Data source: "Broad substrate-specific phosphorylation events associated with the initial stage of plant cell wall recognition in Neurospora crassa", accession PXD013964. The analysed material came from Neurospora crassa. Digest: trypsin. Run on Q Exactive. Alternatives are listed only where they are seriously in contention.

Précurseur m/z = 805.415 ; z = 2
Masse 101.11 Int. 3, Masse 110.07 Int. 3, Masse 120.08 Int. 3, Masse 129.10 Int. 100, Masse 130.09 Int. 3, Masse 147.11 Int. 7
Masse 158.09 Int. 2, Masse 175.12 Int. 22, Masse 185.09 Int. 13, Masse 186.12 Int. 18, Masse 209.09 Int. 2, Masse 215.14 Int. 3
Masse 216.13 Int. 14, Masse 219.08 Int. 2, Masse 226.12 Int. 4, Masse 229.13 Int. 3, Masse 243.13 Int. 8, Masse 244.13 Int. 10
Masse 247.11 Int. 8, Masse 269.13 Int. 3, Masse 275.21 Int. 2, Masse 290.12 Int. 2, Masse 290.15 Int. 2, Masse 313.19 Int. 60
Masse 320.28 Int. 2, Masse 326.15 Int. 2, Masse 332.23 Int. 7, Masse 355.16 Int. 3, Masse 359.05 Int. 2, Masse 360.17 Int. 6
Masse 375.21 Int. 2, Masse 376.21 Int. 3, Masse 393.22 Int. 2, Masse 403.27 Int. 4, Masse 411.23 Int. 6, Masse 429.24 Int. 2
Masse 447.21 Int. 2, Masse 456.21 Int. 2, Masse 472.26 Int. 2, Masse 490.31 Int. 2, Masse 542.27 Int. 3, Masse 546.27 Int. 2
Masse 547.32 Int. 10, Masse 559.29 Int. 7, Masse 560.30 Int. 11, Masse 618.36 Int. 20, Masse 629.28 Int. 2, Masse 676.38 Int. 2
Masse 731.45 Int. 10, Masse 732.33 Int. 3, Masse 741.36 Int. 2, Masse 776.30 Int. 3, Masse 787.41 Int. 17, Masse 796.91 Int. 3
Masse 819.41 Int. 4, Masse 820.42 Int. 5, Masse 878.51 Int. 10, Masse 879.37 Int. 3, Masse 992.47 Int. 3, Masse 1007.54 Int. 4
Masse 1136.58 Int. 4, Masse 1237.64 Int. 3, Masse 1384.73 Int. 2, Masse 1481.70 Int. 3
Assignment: KDETEEFIAGSAGKK
How sure: 90%
Modifications: none
Calculated mass: 1608.7995 Da
Explained intensity: 52%
Bond coverage: 14 of 14
Protein's organism: Neurospora crassa
Measured neutral mass: 1608.815 Da
Annotation: y1 = 147.11 | y2 = 275.21 | y3 = 332.23 | y4 = 403.27 | y5 = 490.31 | y6 = 547.32 | y7 = 618.36 | y8 = 731.45 | y9 = 878.51 | y10 = 1007.54 | y11 = 1136.58 | y12 = 1237.64 | y14 = 1481.70 | y14²⁺ = 741.36 | b2 = 244.13 | b7 = 879.37 | b8 = 992.47 | y1-H2O = 129.10 | y1-NH3 = 130.09 | y11-NH3²⁺ = 560.30 | b2-H2O = 226.12 | b3-H2O = 355.16 | b4-H2O = 456.21 | a1 = 101.11 | a2 = 216.13 | prec-NH3²⁺ = 796.91 | immonium F = 120.08